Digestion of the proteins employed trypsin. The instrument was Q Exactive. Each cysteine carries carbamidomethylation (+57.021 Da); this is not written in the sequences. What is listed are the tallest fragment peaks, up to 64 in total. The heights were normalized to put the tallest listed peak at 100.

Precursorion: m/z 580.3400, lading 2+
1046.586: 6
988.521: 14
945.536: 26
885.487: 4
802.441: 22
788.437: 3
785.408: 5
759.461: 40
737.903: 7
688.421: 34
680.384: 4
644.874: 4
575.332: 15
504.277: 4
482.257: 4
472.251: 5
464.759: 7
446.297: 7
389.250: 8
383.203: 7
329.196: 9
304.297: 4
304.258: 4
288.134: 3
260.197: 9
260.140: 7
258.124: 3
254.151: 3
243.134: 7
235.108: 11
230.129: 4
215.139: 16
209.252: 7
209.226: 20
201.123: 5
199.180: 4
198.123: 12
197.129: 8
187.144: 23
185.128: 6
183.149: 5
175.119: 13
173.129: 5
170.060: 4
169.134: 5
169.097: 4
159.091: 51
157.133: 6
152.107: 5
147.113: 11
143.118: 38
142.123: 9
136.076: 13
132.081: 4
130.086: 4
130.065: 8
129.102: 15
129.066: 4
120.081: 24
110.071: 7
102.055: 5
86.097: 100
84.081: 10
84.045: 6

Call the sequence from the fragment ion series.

Precursor record: m/z 580.3400 | charge 2+ | neutral mass 1158.665 Da.

y series (read from the C-terminus; start 19.018, water plus a proton):
y1 147.113: +128.095 = K
y2 260.197: +113.084 = L/I
y4 446.297: +186.100 = tentatively S + V, order unknown
y5 575.332: +129.035 = E
y6 688.421: +113.089 = L/I
y7 759.461: +71.040 = A
y8 945.536: +186.075 = W
y9 1046.586: +101.050 = T
The last y ion falls 113.09 short of MH+, which corresponds to L/I

Starting from a proton (1.007), the b series reads from the N-terminus:
b2 215.139: +214.132 = tentatively L/I + T, order unknown
b4 472.251: +257.112 = tentatively A + W, or E + Q, order unknown

These singly charged ions give only part of the sequence: LTWALE<186.100>LK. Any L could be I.

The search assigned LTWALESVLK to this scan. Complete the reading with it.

186.100: SV, 186.100 by calculation
Its calculated mass is 1158.665 Da, and the precursor gives 1158.665.

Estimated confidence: 0.99
Explained peaks:
84.05 E-H2O immonium
84.08 K-NH3 immonium
86.10 L/I immonium
102.06 E immonium
129.10 y1-H2O
130.09 y1-NH3
147.11 y1
157.13 int AL-CO
159.09 W immonium
185.13 int AL
187.14 a2
197.13 b2-H2O
215.14 b2
230.13 int WA-CO
243.13 int LE
258.12 int WA
260.14 int TW-CO
260.20 y2
288.13 int TW
383.20 b3-H2O
446.30 y4
464.76 y8-NH3++
472.25 b4
575.33 y5
688.42 y6
759.46 y7
945.54 y8
1046.59 y9